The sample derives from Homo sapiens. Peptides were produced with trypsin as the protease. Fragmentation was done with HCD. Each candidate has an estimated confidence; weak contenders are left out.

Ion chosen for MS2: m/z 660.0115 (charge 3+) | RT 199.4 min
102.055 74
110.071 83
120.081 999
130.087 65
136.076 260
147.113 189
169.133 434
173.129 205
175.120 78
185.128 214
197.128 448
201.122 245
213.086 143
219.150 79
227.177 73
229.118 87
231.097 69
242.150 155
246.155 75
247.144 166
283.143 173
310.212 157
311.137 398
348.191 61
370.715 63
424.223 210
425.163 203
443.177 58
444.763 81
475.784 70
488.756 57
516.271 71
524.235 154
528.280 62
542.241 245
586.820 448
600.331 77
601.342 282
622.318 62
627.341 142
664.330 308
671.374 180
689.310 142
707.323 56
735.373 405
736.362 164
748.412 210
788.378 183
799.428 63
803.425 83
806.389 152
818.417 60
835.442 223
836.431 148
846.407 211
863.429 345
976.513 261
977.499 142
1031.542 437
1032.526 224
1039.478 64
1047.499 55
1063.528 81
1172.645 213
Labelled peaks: y1 (147.11) | y6 (664.33) | y7 (735.37) | y8 (863.43) | y9 (976.51) | y9++ (488.76) | y11 (1172.65) | y11++ (586.82) | b2 (231.10) | b6 (707.32) | b7 (806.39) | y1-NH3 (130.09) | y6-CH4SO (600.33) | y7-CH4SO (671.37) | y8-CH4SO (799.43) | y8-NH3 (846.41) | y12-H2O++ (627.34) | b2-H2O (213.09) | b4-H2O (443.18) | b5-H2O (542.24) | b6-H2O (689.31) | b7-H2O (788.38) | a1 (102.06) | int VP-CO (169.13) | int TV-CO (173.13) | int AL (185.13) | int VP (197.13) | int TV (201.12) | int VF-CO (219.15) | int IQ (242.15) | int VF (247.14) | int PVI (310.21) | int TVF (348.19) | imm. F (120.08)
Candidates, best first: {"ETETVFVPVIQAGM(ox)EALK": "90%"}
Chemical formula: C88H144N20O29S
Matched intensity: 62%
Bonds covered: 8 of 17
Source protein: Protein transport protein Sec24C (SEC24C, P53992)
Position in protein: 614-631
Measured neutral mass: 1977.013 Da
Stretches of unproven order: E1-T2, E3-F6, P8-V9, G13-L17